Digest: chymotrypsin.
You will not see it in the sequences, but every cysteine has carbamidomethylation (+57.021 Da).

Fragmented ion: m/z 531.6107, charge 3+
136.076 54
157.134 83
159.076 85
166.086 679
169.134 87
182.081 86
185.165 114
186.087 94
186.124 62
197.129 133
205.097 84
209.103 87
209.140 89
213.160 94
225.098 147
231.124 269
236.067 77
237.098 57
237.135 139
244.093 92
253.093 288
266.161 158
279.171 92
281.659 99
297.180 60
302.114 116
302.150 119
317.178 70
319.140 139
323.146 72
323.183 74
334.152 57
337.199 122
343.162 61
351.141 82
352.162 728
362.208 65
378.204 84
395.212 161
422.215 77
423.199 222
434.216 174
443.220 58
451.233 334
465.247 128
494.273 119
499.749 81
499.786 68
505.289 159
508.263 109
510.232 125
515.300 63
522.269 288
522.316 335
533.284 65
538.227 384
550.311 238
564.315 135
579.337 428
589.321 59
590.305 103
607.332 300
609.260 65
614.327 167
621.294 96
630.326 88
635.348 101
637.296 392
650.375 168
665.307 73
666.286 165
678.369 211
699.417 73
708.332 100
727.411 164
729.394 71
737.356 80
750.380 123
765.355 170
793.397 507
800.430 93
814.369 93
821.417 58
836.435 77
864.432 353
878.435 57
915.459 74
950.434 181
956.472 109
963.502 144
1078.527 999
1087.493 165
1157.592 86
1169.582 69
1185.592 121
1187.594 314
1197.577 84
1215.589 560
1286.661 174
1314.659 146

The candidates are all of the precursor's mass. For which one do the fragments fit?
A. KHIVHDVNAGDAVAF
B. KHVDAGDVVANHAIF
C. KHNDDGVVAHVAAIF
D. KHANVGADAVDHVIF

D, KHANVGADAVDHVIF.

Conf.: secure, 99%
Annotated peaks: y1 166.086 | internal GAD 244.093 | b2 266.161 | y2 279.171 | internal HAN 323.146 | b3 337.199 | internal VGAD 343.162 | internal VDH 352.162 | internal HANV 422.215 | internal AVDH 423.199 | b4-17 434.216 | internal VDHV 451.233 | internal DHVI 465.247 | y4 515.300 | a5 522.316 | b5-17 533.284 | b5 550.311 | a6 579.337 | b6-18 589.321 | b6-17 590.305 | b6 607.332 | y5 630.326 | a7 650.375 | b7 678.369 | y6 729.394 | b8 793.397 | y7 800.430 | a9 836.435 | b9 864.432 | y8 915.459 | b10 963.502 | b11 1078.527 | a12 1187.594 | b12-18 1197.577 | b12 1215.589 | a13 1286.661 | b13 1314.659